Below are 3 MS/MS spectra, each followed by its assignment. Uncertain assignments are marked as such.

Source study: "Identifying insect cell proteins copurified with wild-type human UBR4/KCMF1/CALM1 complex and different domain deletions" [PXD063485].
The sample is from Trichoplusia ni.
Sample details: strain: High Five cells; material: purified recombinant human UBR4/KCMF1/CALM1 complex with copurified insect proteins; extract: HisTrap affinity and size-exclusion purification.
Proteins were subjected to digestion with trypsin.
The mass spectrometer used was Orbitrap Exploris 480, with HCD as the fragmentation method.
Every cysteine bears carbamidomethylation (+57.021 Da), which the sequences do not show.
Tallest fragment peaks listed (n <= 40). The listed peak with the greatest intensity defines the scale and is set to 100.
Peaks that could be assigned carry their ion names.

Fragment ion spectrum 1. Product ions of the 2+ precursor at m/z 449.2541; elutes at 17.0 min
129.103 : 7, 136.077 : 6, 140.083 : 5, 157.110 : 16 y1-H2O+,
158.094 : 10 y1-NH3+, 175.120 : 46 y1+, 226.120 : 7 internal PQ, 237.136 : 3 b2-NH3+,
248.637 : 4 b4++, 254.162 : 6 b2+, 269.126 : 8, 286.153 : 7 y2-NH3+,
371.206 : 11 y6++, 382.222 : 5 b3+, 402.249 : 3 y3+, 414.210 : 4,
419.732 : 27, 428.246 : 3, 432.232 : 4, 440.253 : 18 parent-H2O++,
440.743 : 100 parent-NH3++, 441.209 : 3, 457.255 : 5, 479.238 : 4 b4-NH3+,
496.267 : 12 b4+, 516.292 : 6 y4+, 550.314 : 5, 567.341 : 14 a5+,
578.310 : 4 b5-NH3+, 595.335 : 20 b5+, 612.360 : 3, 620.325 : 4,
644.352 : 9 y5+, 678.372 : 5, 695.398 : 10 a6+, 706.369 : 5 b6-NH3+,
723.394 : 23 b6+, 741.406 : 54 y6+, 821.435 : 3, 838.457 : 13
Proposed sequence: RPQNVQR
Chance of being right: 0.99
Modifications: none
Precursor mass error: -0.4 ppm
From protein: 40S ribosomal protein S26 (LOC113503792, A0A7E5WLS0)
Position in protein: 143-149
Termini: one end was not made by the enzyme

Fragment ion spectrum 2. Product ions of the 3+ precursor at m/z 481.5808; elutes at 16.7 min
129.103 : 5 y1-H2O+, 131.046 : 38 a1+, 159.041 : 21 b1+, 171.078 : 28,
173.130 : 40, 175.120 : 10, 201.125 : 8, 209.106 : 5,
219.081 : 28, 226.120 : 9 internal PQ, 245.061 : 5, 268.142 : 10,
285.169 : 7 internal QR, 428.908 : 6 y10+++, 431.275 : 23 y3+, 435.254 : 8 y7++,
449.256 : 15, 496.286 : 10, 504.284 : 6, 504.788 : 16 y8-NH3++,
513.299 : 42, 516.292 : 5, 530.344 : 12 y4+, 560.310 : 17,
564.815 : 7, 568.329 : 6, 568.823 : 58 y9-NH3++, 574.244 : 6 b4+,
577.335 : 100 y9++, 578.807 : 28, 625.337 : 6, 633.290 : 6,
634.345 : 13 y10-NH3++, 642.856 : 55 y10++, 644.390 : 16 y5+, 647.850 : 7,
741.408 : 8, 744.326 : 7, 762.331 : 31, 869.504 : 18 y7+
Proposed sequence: [+43.0058]-DMQRPQNVQRK
Chance of being right: 0.85
Modifications: carbamylation on the N-terminus
Precursor mass error: -0.2 ppm
From protein: 40S ribosomal protein S26 (LOC113503792, A0A7E5WLS0)
Position in protein: 140-150

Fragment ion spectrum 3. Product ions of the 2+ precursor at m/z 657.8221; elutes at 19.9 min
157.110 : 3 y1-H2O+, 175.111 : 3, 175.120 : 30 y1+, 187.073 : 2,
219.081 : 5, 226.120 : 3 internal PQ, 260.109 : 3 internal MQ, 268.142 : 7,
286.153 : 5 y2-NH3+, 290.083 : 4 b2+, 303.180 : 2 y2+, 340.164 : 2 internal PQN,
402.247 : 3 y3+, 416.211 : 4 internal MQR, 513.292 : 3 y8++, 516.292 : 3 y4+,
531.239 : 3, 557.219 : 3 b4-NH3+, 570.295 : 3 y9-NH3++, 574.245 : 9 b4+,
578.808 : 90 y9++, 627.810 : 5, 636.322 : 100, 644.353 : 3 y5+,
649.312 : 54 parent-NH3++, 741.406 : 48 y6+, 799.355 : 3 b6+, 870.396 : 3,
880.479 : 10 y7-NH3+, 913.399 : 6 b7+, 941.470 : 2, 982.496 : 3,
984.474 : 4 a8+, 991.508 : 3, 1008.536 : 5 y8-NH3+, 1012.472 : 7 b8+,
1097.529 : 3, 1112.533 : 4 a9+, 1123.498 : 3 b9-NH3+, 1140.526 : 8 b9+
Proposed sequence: [+43.0058]-DMQRPQNVQR
Chance of being right: 0.80